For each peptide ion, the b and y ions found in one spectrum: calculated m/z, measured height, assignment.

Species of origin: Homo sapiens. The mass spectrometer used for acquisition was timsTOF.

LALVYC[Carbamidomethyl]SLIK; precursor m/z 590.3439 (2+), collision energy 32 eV
{298.213, 81} b3
{373.281, 100} y3
{460.313, 89} y4
{620.344, 34} y5
{783.407, 54} y6
{807.407, 44} b7
{882.475, 98} y7
{995.559, 100} y8
{1066.597, 97} y9

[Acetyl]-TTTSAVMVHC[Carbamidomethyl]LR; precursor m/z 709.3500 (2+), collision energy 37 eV
{245.113, 15} b2
{288.203, 26} y2
{448.234, 12} y3
{504.230, 33} b5
{585.293, 29} y4
{603.298, 37} b6
{684.361, 53} y5
{734.339, 21} b7
{815.401, 100} y6
{833.407, 19} b8
{914.470, 27} y7
{970.466, 18} b9
{985.507, 27} y8
{1072.539, 27} y9
{1173.587, 15} y10

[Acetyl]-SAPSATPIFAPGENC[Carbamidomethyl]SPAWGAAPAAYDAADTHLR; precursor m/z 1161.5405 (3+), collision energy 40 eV
{298.140, 81} b3
{456.209, 36} b5
{557.257, 38} b6
{650.818, 100} y12 2+
{654.309, 24} b7
{686.336, 71} y13 2+
{712.374, 26} y6
{750.365, 81} y15 2+
{767.393, 23} b8
{783.411, 47} y7
{843.405, 30} y16 2+
{898.438, 15} y8
{914.462, 45} b9
{927.450, 41} y18 2+
{970.966, 50} y19 2+
{985.499, 42} b10
{1061.501, 25} y9
{1201.035, 32} y23 2+
{1249.561, 47} y24 2+
{1285.080, 28} y25 2+
{1300.628, 25} y12
{1358.614, 49} y26 2+
{1463.682, 51} y28 2+
{1514.206, 19} y29 2+
{1593.241, 34} y31 2+
{1641.767, 28} y32 2+
{1654.751, 25} b33 2+

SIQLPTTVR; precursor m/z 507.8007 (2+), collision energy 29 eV
{274.187, 13} y2
{329.182, 17} b3
{375.235, 11} y3
{442.266, 14} b4
{476.283, 12} y4
{573.336, 100} y5
{640.366, 15} b6
{686.420, 38} y6
{814.478, 49} y7

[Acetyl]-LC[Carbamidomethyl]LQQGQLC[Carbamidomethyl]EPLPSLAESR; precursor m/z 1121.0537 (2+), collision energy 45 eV
{316.133, 63} b2
{391.194, 68} y3
{462.231, 100} y4
{557.275, 46} b4
{575.315, 23} y5
{685.334, 44} b5
{742.355, 92} b6
{759.400, 32} y7
{870.414, 30} b7
{969.536, 31} y9
{983.498, 54} b8
{1098.579, 80} y10
{1143.529, 41} b9
{1258.610, 27} y11
{1371.694, 44} y12
{1482.708, 45} b12
{1666.793, 32} b14